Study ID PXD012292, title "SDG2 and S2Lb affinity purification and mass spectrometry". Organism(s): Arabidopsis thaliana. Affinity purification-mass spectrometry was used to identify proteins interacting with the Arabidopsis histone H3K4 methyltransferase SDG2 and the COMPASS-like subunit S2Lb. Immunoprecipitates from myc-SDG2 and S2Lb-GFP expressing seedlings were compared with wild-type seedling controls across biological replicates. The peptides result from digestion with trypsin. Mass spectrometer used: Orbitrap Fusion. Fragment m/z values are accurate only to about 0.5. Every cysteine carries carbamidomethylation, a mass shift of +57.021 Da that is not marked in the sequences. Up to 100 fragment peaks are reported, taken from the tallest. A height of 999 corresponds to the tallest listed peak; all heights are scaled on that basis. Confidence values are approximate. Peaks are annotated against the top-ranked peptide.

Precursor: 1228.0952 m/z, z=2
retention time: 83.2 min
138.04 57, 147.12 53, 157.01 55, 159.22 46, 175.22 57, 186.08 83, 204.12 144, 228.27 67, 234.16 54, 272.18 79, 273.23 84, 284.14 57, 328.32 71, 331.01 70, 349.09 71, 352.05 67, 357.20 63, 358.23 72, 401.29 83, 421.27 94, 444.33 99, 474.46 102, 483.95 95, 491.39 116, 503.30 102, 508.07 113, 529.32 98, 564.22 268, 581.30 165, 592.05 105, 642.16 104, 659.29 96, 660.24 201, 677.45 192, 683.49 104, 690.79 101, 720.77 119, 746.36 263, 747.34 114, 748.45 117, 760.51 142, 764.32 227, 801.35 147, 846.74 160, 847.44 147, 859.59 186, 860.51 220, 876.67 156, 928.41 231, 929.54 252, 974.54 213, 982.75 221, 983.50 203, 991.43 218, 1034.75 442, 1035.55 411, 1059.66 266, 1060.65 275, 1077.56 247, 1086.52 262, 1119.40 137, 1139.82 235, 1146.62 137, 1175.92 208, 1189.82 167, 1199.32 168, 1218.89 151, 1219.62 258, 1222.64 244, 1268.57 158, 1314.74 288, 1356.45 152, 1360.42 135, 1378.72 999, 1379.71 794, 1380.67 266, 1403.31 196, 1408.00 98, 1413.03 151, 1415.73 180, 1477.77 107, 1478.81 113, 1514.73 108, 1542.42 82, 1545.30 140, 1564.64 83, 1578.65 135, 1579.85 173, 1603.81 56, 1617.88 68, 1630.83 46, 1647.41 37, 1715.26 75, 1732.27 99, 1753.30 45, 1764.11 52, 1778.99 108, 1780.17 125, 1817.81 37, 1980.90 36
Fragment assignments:
147.12	y1
234.16	y2
349.09	y3
1378.72	y11
1477.77	y12
1578.65	y13
846.74	y14(2+)
1778.99	y15
273.23	b3
401.29	b4
564.22	b5
677.45	b6
764.32	b7
1077.56	b10
331.01	y3-18
659.29	b6-18
660.24	b6-17
746.36	b7-18
859.59	b8-18
860.51	b8-17
1059.66	b10-18
1060.65	b10-17
1617.88	a15
1218.89	precursor-18(2+)
159.22	imm. W
1379.71	y11 M+1
1478.81	y12 M+1
1780.17	y15 M+1
Likeliest peptide: GSQQYISLTVPELTQQM(ox)WDSK
Confidence: 99%
Calculated mass: 2454.1737 Da | Precursor error: +0.9 ppm | Explained intensity: 36%